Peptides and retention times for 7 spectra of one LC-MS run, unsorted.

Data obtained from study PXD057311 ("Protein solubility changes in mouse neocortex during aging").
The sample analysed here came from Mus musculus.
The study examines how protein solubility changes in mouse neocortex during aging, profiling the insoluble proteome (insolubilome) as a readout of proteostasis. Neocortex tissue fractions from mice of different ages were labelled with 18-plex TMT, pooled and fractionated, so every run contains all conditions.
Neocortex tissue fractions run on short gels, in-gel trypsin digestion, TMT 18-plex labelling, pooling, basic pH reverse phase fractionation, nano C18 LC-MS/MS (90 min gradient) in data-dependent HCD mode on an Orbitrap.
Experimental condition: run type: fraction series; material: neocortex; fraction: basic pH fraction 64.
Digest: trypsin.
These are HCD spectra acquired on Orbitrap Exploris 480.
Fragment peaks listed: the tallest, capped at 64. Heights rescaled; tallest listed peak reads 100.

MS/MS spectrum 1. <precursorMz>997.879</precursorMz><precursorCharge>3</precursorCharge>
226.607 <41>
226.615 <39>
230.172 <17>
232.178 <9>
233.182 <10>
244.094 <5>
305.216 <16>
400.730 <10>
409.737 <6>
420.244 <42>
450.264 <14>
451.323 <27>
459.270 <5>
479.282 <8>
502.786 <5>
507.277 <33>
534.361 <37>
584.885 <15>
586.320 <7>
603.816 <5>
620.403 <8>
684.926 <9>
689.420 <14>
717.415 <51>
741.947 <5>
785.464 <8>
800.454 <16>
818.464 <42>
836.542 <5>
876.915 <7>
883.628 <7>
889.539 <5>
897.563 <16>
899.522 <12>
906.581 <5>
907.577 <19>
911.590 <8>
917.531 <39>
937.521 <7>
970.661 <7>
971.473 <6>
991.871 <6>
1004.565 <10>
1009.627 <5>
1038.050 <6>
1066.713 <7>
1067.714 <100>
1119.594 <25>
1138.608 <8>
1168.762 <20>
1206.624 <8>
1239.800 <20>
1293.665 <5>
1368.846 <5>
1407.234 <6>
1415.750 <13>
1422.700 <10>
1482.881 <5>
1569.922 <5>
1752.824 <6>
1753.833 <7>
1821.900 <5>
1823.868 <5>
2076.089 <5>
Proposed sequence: [+304.2071]-DSPITVSDSSESNEATPSK[+304.2071]K[+304.2071] (prob. 0.99)
Peak identities: y1 451.323; y2 883.628; y3 970.661; y4 1067.714; y4++ 534.361; y5 1168.762; y5++ 584.885; y6 1239.800; y6++ 620.403; y7 1368.846; y7++ 684.926; y8 1482.881; y8++ 741.947; y9 1569.922; y9++ 785.464; y14++ 1038.050; b1 420.244; b2 507.277; b4 717.415; b5 818.464; b6 917.531; b7 1004.565; b8 1119.594; b9 1206.624; b10 1293.665; b11 1422.700; b14 1752.824; b15 1823.868; b3-H2O 586.320; b5-H2O 800.454; b6-H2O 899.522; a2 479.282; a4 689.420; a6 889.539; prec-H2O+++ 991.871; internal NE 244.094; tag ion 305.216; b14 13C 1753.833
RT (min): 66.6

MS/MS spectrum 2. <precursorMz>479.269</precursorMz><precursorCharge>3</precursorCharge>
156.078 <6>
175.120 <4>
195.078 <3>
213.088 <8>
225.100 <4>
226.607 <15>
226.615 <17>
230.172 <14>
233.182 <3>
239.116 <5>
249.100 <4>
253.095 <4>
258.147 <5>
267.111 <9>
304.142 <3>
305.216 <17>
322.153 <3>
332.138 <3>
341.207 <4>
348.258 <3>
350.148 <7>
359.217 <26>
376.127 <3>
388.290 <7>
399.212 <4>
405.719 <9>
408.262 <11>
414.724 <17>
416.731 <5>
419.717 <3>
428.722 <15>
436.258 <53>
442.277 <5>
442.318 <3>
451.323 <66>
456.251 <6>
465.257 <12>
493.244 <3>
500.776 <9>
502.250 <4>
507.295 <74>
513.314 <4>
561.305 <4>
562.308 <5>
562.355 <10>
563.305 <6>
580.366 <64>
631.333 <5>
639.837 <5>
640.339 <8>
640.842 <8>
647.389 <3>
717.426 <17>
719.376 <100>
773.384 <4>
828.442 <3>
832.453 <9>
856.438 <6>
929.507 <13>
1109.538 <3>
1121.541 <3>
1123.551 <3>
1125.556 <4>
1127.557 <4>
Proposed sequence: [+304.2071]-MAPDHEK[+304.2071] (prob. 0.99)
Peak identities: y1 451.323; y2 580.366; y3 717.426; y3++ 359.217; y4 832.453; y4++ 416.731; y5 929.507; y5++ 465.257; y6++ 500.776; b1 436.258; b2 507.295; b4 719.376; b5 856.438; b5++ 428.722; b6++ 493.244; y2-H2O 562.355; y5-H2O++ 456.251; b5-H2O++ 419.717; a1 408.262; a5 828.442; internal PD 213.088; internal DH-CO 225.100; internal HE-CO 239.116; internal HE-H2O 249.100; internal DH 253.095; internal HE 267.111; internal PDH 350.148; tag ion 305.216
RT (min): 20.2

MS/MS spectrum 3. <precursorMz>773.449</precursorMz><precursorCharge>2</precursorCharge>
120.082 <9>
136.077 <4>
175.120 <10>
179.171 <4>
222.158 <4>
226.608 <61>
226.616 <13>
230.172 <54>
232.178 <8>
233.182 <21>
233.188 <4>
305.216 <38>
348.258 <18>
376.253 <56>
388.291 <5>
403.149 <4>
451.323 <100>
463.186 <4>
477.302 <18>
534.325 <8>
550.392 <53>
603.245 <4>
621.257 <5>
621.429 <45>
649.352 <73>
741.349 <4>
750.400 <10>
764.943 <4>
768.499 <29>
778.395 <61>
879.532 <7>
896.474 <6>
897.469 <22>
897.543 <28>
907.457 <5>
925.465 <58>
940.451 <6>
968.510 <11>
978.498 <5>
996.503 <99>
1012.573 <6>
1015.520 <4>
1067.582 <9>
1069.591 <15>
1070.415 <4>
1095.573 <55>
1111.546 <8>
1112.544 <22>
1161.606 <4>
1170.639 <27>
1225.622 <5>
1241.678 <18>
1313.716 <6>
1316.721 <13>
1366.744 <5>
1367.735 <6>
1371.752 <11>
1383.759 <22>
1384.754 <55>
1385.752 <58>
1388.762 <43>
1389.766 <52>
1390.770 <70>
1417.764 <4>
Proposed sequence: [+304.2071]-ATGDEFAVK[+304.2071] (prob. 0.99)
Peak identities: y1 451.323; y2 550.392; y3 621.429; y4 768.499; y5 897.543; y6 1012.573; y7 1069.591; y8 1170.639; b1 376.253; b2 477.302; b3 534.325; b4 649.352; b5 778.395; b6 925.465; b7 996.503; b8 1095.573; y5-H2O 879.532; b6-H2O 907.457; b7-H2O 978.498; a1 348.258; a5 750.400; a6 897.469; a7 968.510; a8 1067.582; internal TGDE 403.149; internal DEFA 463.186; imm F 120.082; tag ion 305.216
RT (min): 70.1

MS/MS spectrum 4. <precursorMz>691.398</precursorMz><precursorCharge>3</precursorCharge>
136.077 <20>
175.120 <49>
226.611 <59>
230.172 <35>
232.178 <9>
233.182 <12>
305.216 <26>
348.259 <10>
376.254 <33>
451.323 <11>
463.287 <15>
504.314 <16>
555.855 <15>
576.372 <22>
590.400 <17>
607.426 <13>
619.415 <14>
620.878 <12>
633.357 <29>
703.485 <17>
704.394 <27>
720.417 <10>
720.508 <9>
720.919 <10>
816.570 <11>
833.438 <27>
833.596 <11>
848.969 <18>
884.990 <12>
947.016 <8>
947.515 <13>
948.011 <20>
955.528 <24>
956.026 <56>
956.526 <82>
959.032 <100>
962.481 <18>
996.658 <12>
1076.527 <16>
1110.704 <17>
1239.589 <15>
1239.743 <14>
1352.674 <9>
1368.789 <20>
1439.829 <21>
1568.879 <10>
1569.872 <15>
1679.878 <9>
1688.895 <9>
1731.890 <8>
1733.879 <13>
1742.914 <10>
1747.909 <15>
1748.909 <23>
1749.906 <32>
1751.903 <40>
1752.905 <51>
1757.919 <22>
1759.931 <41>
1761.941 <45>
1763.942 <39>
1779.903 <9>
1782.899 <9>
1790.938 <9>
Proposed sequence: [+304.2071]-AQEAEENYLIK[+304.2071]R (prob. 0.99)
Peak identities: y1 175.120; y2 607.426; y3 720.508; y4 833.596; y5 996.658; y6 1110.704; y6++ 555.855; y7 1239.743; y8 1368.789; y9 1439.829; y9++ 720.417; y10 1568.879; y11++ 848.969; b1 376.254; b2 504.314; b3 633.357; b4 704.394; b5 833.438; b6 962.481; b7 1076.527; b8 1239.589; b9 1352.674; y2-NH3 590.400; y3-NH3 703.485; y4-NH3 816.570; a1 348.259; imm Y 136.077; tag ion 305.216; y9++ 13C 720.919; y10 13C 1569.872
RT (min): 65.5

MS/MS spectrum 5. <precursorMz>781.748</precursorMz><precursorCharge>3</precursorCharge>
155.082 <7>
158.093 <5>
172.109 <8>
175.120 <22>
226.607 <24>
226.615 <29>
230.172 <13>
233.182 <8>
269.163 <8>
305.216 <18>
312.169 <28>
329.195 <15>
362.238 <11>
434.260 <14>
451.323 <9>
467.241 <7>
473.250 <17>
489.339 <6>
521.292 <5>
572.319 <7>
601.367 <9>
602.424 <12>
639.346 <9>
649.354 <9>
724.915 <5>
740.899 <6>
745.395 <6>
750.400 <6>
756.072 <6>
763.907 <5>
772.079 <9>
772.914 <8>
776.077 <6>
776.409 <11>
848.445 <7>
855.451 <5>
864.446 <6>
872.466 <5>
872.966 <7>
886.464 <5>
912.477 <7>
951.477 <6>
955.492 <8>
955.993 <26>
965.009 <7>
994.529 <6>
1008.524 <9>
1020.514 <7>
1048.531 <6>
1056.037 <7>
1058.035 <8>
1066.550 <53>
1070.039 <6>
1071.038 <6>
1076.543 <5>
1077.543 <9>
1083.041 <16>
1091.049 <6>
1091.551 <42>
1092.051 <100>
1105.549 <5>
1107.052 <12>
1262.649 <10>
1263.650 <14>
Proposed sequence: [+304.2071]-ESQTNSLGRPGGPWVGSPGR (prob. 0.99)
Peak identities: y1 175.120; y3 329.195; y5 473.250; y6 572.319; y8 855.451; y9 912.477; y11 1066.550; y19++ 955.492; b1 434.260; b2 521.292; b3 649.354; b4 750.400; b5 864.446; b6 951.477; b9++ 639.346; b14++ 886.464; y1-NH3 158.093; y3-NH3 312.169; y11-H2O 1048.531; y13-NH3 1262.649; b16-NH3++ 955.993; b19-NH3++ 1076.543; prec-NH3+++ 776.077; tag ion 305.216; prec-NH3+++ 13C 776.409; y13-NH3 13C 1263.650
RT (min): 58.2

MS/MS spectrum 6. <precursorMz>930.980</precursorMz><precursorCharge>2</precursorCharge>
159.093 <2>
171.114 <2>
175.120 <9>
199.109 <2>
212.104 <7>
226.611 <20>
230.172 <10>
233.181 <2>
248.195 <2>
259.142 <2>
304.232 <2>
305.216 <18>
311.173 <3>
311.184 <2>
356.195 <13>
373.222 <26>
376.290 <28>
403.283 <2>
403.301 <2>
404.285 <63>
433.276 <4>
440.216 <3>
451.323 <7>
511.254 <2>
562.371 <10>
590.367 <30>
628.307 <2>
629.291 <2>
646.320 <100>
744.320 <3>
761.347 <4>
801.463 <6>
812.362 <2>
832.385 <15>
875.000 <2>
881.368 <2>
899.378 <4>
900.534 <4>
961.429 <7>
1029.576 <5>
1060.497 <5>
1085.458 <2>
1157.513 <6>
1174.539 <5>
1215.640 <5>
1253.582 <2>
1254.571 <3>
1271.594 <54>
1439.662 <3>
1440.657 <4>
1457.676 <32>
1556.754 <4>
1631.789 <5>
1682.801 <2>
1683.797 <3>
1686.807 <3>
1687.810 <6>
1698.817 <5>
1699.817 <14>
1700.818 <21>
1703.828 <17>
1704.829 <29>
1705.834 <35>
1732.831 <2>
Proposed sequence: [+304.2071]-VWPNVEADGSEPTR (prob. 0.99)
Peak identities: y1 175.120; y3 373.222; y6 646.320; y7 761.347; y8 832.385; y9 961.429; y10 1060.497; y11 1174.539; y12 1271.594; y13 1457.676; b1 404.285; b2 590.367; b4 801.463; b5 900.534; b6 1029.576; b8 1215.640; y2-NH3 259.142; y3-NH3 356.195; y6-H2O 628.307; y6-NH3 629.291; y7-NH3 744.320; y11-NH3 1157.513; y12-H2O 1253.582; y12-NH3 1254.571; y13-H2O 1439.662; y13-NH3 1440.657; a1 376.290; a2 562.371; internal PT-CO 171.114; internal PT 199.109; internal PN 212.104; internal PNV 311.173; internal PNVE 440.216; internal PNVEA 511.254; imm W 159.093; tag ion 305.216
RT (min): 84.3

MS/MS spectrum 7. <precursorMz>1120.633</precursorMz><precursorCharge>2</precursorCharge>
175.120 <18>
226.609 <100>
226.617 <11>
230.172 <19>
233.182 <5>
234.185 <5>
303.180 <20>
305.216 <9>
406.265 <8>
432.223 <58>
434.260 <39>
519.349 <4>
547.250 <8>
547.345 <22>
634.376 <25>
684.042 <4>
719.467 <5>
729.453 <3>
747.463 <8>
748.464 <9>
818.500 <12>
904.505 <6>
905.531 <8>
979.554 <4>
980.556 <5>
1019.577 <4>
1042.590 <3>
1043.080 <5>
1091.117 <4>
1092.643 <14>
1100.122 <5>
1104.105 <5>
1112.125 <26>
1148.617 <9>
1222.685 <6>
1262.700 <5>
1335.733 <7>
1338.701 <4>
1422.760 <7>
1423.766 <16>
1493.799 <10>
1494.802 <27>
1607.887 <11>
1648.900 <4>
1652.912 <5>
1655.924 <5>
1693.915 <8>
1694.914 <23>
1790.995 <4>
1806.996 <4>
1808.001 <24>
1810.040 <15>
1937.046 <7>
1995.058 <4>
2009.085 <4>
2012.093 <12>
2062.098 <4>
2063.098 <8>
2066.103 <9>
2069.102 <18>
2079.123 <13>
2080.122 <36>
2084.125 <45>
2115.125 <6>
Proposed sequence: [+304.2071]-ELSLASNELK[+304.2071]DEGAR (prob. 0.99)
Peak identities: y1 175.120; y3 303.180; y4 432.223; y5 547.250; y6 979.554; y7 1092.643; y9 1335.733; y10 1422.760; y11 1493.799; y13 1693.915; y14 1806.996; b1 434.260; b2 547.345; b3 634.376; b4 747.463; b5 818.500; b6 905.531; b7 1019.577; b8 1148.617; b4-H2O 729.453; a1 406.265; a2 519.349; a4 719.467; prec-NH3++ 1112.125; tag ion 305.216
RT (min): 84.7